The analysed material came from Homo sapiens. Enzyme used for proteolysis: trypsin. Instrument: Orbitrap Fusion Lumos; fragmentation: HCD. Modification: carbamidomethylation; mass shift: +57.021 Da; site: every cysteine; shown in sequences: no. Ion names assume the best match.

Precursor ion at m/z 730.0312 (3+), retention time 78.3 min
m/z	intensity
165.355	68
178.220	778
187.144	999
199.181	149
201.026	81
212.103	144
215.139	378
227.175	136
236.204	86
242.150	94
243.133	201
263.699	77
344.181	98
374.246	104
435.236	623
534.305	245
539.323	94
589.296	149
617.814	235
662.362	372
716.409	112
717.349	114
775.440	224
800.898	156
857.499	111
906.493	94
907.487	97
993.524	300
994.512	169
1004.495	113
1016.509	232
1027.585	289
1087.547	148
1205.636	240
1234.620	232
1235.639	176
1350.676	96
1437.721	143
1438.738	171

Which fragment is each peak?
{"a2": 187.144, "b2": 215.139, "internal-IQ": 242.150, "internal-IE": 243.133, "b3": 344.181, "y3": 435.236, "y4": 534.305, "y5": 662.362, "y6": 775.440, "y12^2": 800.898, "y7": 906.493, "y8": 993.524, "y9": 1235.639, "y10": 1350.676, "y11": 1437.721}

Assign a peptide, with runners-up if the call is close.
TIELMYSDK[GG]SMIQVPYR
Posterior probability: 99%

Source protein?
Ubiquitin carboxyl-terminal hydrolase 25 (USP25, Q9UHP3), residues 576 to 592.

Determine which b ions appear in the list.
b2 and b3.